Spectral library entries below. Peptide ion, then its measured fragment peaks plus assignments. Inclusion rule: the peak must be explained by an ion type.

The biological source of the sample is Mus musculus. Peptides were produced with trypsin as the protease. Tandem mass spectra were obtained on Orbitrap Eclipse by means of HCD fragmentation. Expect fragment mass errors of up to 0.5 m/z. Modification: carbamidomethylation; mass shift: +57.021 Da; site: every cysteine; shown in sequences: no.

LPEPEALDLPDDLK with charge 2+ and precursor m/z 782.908
183.17/34.6 (a2)
211.18/51.3 (b2)
242.22/58.4 (y2-H2O)
340.16/61.5 (b3)
587.46/100.0 (y5)
613.22/75.7 (y11++)
637.20/25.6 (b6)
700.42/78.6 (y6)
815.52/45.0 (y7)
865.39/42.5 (b8)
928.60/34.1 (y8)
978.65/29.4 (b9)
999.54/47.1 (y9)
Estimated confidence: 0.99

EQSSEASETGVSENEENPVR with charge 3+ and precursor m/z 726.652
240.09/31.9 (b2-H2O)
274.08/12.7 (y2)
371.30/43.5 (y3)
429.31/15.2 (y7++)
485.23/19.7 (y4)
604.18/18.7 (a6)
614.24/36.1 (y5)
632.18/11.8 (b6)
691.19/14.3 (a7)
743.35/16.8 (y6)
830.29/17.8 (b8-H2O)
857.32/46.3 (y7)
1073.45/100.0 (y9)
1074.65/21.8 (y9 isotope)
Estimated confidence: 0.99